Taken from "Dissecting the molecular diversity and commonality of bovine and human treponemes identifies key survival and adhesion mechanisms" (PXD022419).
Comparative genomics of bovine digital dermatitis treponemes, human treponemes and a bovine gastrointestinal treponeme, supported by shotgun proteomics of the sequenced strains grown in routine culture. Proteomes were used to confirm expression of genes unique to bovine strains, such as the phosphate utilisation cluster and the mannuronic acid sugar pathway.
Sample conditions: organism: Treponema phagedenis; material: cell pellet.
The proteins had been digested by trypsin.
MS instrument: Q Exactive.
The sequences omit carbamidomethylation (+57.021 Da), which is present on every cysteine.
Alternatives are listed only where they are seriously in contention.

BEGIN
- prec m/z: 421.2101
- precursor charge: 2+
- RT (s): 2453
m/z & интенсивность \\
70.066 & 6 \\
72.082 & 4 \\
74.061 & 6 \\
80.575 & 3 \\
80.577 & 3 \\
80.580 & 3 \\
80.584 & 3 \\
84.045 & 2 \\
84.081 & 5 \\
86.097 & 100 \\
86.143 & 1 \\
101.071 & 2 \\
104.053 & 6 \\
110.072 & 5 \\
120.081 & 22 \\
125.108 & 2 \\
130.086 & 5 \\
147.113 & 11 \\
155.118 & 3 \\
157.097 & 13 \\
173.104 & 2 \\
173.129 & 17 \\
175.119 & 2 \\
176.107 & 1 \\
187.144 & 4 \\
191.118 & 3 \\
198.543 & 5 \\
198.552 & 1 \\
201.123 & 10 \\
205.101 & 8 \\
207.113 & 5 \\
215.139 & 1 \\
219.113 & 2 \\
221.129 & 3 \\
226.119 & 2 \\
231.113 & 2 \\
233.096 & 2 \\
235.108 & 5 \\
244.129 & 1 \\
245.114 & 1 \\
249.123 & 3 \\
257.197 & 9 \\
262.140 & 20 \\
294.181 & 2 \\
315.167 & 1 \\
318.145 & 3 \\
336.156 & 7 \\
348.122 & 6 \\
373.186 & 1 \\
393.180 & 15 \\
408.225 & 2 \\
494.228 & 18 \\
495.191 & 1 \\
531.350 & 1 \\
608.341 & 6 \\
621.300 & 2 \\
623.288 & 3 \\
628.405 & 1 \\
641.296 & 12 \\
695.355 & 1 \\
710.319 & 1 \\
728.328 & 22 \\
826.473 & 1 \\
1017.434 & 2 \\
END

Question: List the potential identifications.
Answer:
  LSFTMDK (confident, 99%)

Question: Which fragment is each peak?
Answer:
| m/z | ion |
|---|---|
| 147.113 | y1 |
| 262.140 | y2 |
| 393.180 | y3 |
| 494.228 | y4 |
| 641.296 | y5 |
| 728.328 | y6 |
| 201.123 | b2 |
| 130.086 | y1-NH3 |
| 244.129 | y2-H2O |
| 245.114 | y2-NH3 |
| 623.288 | y5-H2O |
| 710.319 | y6-H2O |
| 173.129 | a2 |
| 205.101 | TM-CO internal |
| 207.113 | SF-CO internal |
| 221.129 | FT-CO internal |
| 231.113 | FT-H2O internal |
| 233.096 | TM internal |
| 235.108 | SF internal |
| 249.123 | FT internal |
| 318.145 | SFT-H2O internal |
| 336.156 | SFT internal |
| 348.122 | TMD internal |
| 495.191 | FTMD internal |
| 74.061 | Imm-T |
| 84.081 | Imm-K-NH3 |
| 86.097 | Imm-L/I |
| 104.053 | Imm-M |
| 120.081 | Imm-F |